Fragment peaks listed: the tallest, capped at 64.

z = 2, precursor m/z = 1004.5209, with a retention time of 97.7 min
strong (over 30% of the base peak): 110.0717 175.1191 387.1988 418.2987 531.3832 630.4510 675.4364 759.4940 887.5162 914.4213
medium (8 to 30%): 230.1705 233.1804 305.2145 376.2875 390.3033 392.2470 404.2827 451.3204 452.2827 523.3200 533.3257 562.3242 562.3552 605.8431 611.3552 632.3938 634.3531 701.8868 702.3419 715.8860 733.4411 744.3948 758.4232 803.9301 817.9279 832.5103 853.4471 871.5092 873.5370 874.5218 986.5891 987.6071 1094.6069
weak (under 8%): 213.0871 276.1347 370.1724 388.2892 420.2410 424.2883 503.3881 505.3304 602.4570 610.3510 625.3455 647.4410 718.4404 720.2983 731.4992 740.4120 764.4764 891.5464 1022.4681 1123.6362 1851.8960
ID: (+304.21)-VEVTVFDPDSLDPDR
Estimated confidence: 90%
Could also be: nothing close
Molecular formula: C82[13C]7H139N19[15N]2O31
Monoisotopic mass: 2007.0121 Da
Matched intensity: 33%
Neutral mass: 2007.027 Da
Annotation:
mz,ion
175.1191,y1+
387.1988,y3+
702.3419,y6+
914.4213,y8+
404.2827,b1+
533.3257,b2+
632.3938,b3+
733.4411,b4+
832.5103,b5+
1094.6069,b7+
370.1724,y3-NH3+
376.2875,a1+
505.3304,a2+
305.2145,intact tag

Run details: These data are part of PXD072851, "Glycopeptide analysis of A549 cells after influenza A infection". Recorded for this sample: organism: Homo sapiens; influenza A virus; strain: A549; material: cells; fraction: F14. Digestion protease: trypsin. Acquired with HCD fragmentation.